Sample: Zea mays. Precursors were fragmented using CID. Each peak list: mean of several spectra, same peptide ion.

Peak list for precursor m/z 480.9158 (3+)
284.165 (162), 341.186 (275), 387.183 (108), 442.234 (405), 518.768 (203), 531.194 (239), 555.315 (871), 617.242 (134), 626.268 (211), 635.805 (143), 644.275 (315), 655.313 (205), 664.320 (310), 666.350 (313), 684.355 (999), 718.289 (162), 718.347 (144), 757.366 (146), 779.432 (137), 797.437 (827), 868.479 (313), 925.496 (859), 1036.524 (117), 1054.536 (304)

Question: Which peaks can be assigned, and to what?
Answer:
284.165 y2 +HK
341.186 y3 +G
442.234 y4 +T
555.315 y5 +L
684.355 y6 +E
797.437 y7 +L
868.479 y8 +A
925.496 y9 +G
1054.536 y10 +E
635.805 y12 2+ +SE
664.320 y13 2+ +G
387.183 b4
644.275 b7 +EGA
757.366 b8 +L
666.350 y6-H2O
779.432 y7-H2O
1036.524 y10-H2O
518.768 y10-H2O 2+
655.313 y13-H2O 2+
626.268 b7-H2O

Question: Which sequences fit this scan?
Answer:
- IGSEEGALELTGHK (0.99)

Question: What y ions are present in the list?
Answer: y2, y3, y4, y5, y6, y7, y8, y9, y10, y12 and y13.

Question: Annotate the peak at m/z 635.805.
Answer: m/z: 635.805 | Ion: y12 2+ | Description: the last 12 residues (SEEGALELTGHK), charge 2+